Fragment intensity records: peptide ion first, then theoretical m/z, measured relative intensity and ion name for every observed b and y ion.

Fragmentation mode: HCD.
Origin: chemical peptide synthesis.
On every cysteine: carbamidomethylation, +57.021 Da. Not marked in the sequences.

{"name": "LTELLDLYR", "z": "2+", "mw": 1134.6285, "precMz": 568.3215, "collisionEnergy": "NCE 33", "peaks": [[175.119, 130, "y1"], [215.139, 420, "b2"], [338.182, 110, "y2"], [340.192, 20, "y5²⁺"], [344.182, 270, "b3"], [451.266, 380, "y3"], [457.266, 80, "b4"], [566.293, 669, "y4"], [679.377, 859, "y5"], [792.461, 689, "y6"], [921.504, 999, "y7"], [1022.552, 370, "y8"]]}

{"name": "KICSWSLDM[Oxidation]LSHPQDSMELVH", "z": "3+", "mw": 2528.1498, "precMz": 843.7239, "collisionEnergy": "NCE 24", "peaks": [[156.077, 999, "y1"], [242.186, 76, "b2"], [255.145, 164, "y2"], [368.229, 38, "y3"], [402.217, 63, "b3"], [489.249, 38, "b4"], [528.245, 38, "y9²⁺"], [596.774, 51, "y10²⁺"], [675.328, 51, "b5"], [715.344, 38, "y6"], [737.844, 51, "b12²⁺"], [770.350, 139, "y13²⁺"], [827.864, 51, "y14²⁺"], [884.406, 51, "y15²⁺"], [907.914, 25, "b15²⁺"], [927.922, 164, "y16²⁺"], [990.471, 63, "b8"], [1016.950, 38, "b17²⁺"], [1020.961, 63, "y17²⁺"], [1055.483, 101, "y9"], [1064.477, 139, "y18²⁺"], [1081.471, 202, "b18²⁺"], [1138.013, 291, "b19²⁺"], [1144.493, 215, "y19²⁺"], [1187.547, 519, "b20²⁺"], [1201.035, 89, "y20²⁺"]]}

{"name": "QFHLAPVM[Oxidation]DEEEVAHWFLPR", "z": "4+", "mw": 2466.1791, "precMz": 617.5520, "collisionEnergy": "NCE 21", "peaks": [[175.119, 40, "y1"], [272.172, 30, "y2"], [299.161, 40, "b5²⁺"], [347.687, 350, "b6²⁺"], [397.221, 220, "b7²⁺"], [428.235, 40, "y6²⁺"], [470.739, 430, "b8²⁺"], [509.912, 40, "y12³⁺"], [513.288, 40, "y8²⁺"], [526.277, 70, "b4"], [528.253, 50, "b9²⁺"], [532.324, 40, "y4"], [558.924, 420, "y13³⁺"], [577.809, 100, "y9²⁺"], [592.774, 150, "b10²⁺"], [597.314, 450, "b5"], [624.298, 490, "y15³⁺"], [642.330, 400, "y10²⁺"], [647.977, 50, "y16³⁺"], [657.295, 30, "b11²⁺"], [694.367, 40, "b6"], [706.852, 130, "y11²⁺"], [718.404, 70, "y5"], [731.358, 40, "y18³⁺"], [764.365, 999, "y12²⁺"], [793.436, 250, "b7"], [806.869, 30, "b14²⁺"], [837.883, 749, "y13²⁺"], [887.417, 40, "y14²⁺"]]}

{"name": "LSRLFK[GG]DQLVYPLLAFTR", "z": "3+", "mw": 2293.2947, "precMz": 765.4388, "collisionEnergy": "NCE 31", "peaks": [[175.119, 20, "y1"], [201.123, 20, "b2"], [357.224, 50, "b3"], [409.250, 200, "y7²⁺"], [423.235, 40, "y3"], [430.261, 10, "b6²⁺"], [470.309, 40, "b4"], [487.775, 30, "b7²⁺"], [490.782, 110, "y8²⁺"], [494.272, 100, "y4"], [551.804, 110, "b8²⁺"], [607.356, 160, "y5"], [608.346, 230, "b9²⁺"], [617.377, 160, "b5"], [657.880, 150, "b10²⁺"], [720.440, 90, "y6"], [739.412, 50, "b11²⁺"], [787.938, 10, "b12²⁺"], [817.493, 999, "y7"], [844.480, 10, "b13²⁺"], [859.515, 70, "b6"], [974.542, 60, "b7"], [980.556, 599, "y8"], [1079.625, 230, "y9"], [1102.600, 60, "b8"], [1192.709, 50, "y10"], [1215.684, 40, "b9"], [1314.753, 80, "b10"], [1477.816, 50, "b11"]]}

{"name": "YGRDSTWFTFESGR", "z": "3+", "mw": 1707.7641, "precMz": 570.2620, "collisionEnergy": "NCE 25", "peaks": [[175.119, 20, "y1"], [232.140, 40, "y2"], [298.145, 120, "y5²⁺"], [319.172, 230, "y3"], [348.669, 150, "y6²⁺"], [377.193, 10, "b3"], [422.203, 120, "y7²⁺"], [433.693, 180, "b7²⁺"], [448.215, 559, "y4"], [492.220, 20, "b4"], [507.227, 120, "b8²⁺"], [515.243, 20, "y8²⁺"], [557.751, 150, "b9²⁺"], [579.252, 20, "b5"], [595.283, 809, "y5"], [631.285, 10, "b10²⁺"], [680.300, 240, "b6"], [696.331, 999, "y6"], [773.358, 10, "y13²⁺"], [843.400, 320, "y7"], [866.379, 519, "b7"], [1013.448, 220, "b8"], [1029.479, 20, "y8"], [1114.495, 70, "b9"]]}

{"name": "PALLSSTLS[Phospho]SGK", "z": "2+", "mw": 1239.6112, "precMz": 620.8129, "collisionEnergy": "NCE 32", "peaks": [[147.113, 160, "y1"], [169.097, 999, "b2"], [204.134, 60, "y2"], [282.181, 929, "b3"], [395.265, 160, "b4"], [458.165, 50, "y4"], [482.297, 60, "b5"], [571.249, 30, "y5"], [672.296, 40, "y6"], [759.328, 120, "y7"], [783.461, 30, "b8"], [846.360, 330, "y8"], [959.445, 180, "y9"], [1072.529, 150, "y10"], [1143.566, 80, "y11"]]}

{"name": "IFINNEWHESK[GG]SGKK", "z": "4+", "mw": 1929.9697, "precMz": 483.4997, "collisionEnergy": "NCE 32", "peaks": [[147.113, 90, "y1"], [261.160, 220, "b2"], [275.208, 20, "y2"], [332.229, 40, "y3"], [374.719, 10, "y6²⁺"], [419.261, 90, "y4"], [507.770, 130, "y8²⁺"], [557.613, 30, "y13³⁺"], [592.280, 60, "b9²⁺"], [600.810, 160, "y9²⁺"], [602.330, 30, "b5"], [606.636, 20, "y14³⁺"], [661.399, 20, "y5"], [665.331, 110, "y10²⁺"], [722.352, 360, "y11²⁺"], [748.431, 110, "y6"], [779.374, 999, "y12²⁺"], [835.916, 140, "y13²⁺"], [877.474, 160, "y7"], [1014.533, 160, "y8"], [1200.612, 60, "y9"]]}

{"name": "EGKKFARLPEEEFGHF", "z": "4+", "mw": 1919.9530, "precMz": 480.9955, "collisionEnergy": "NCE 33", "peaks": [[166.086, 200, "y1"], [254.121, 210, "y4²⁺"], [303.145, 779, "y2"], [315.166, 30, "b3"], [343.206, 10, "b9³⁺"], [360.167, 999, "y3"], [386.221, 30, "b10³⁺"], [409.238, 50, "b7²⁺"], [429.235, 10, "b11³⁺"], [465.780, 90, "b8²⁺"], [507.235, 819, "y4"], [514.306, 100, "b9²⁺"], [578.827, 400, "b10²⁺"], [597.977, 20, "y15³⁺"], [630.804, 10, "y10²⁺"], [636.278, 220, "y5"], [643.349, 300, "b11²⁺"], [666.323, 40, "y11²⁺"], [707.870, 90, "b12²⁺"], [739.857, 30, "y12²⁺"], [765.320, 80, "y6"], [803.904, 10, "y13²⁺"], [930.552, 20, "b8"]]}

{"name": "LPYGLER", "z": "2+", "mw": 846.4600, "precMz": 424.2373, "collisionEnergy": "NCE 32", "peaks": [[175.119, 100, "y1"], [211.144, 60, "b2"], [304.162, 20, "y2"], [367.695, 609, "y6²⁺"], [417.246, 30, "y3"], [431.229, 10, "b4"], [474.267, 659, "y4"], [637.330, 999, "y5"], [734.383, 400, "y6"]]}

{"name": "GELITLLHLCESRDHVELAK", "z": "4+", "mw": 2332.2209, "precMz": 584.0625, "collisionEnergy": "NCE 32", "peaks": [[147.113, 290, "y1"], [187.071, 629, "b2"], [218.150, 130, "y2"], [300.155, 370, "b3"], [331.234, 70, "y3"], [460.277, 30, "y4"], [484.270, 20, "y8²⁺"], [527.786, 200, "y9²⁺"], [531.932, 320, "y13³⁺"], [559.345, 30, "y5"], [569.626, 210, "y14³⁺"], [592.307, 20, "y10²⁺"], [607.321, 170, "y15³⁺"], [641.004, 999, "y16³⁺"], [672.322, 150, "y11²⁺"], [678.698, 460, "y17³⁺"], [696.404, 140, "y6"], [716.393, 300, "y18³⁺"], [728.864, 410, "y12²⁺"], [761.906, 30, "b13²⁺"], [797.394, 519, "y13²⁺"], [853.936, 410, "y14²⁺"], [887.949, 90, "b15²⁺"], [910.478, 190, "y15²⁺"], [961.002, 370, "y16²⁺"]]}

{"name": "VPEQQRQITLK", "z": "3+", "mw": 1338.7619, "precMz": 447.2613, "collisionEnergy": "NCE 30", "peaks": [[147.113, 140, "y1"], [197.128, 20, "b2"], [260.197, 70, "y2"], [361.245, 60, "y3"], [433.728, 20, "b7²⁺"], [443.777, 20, "y7²⁺"], [507.806, 140, "y8²⁺"], [572.328, 330, "y9²⁺"], [620.854, 999, "y10²⁺"], [1014.605, 20, "y8"]]}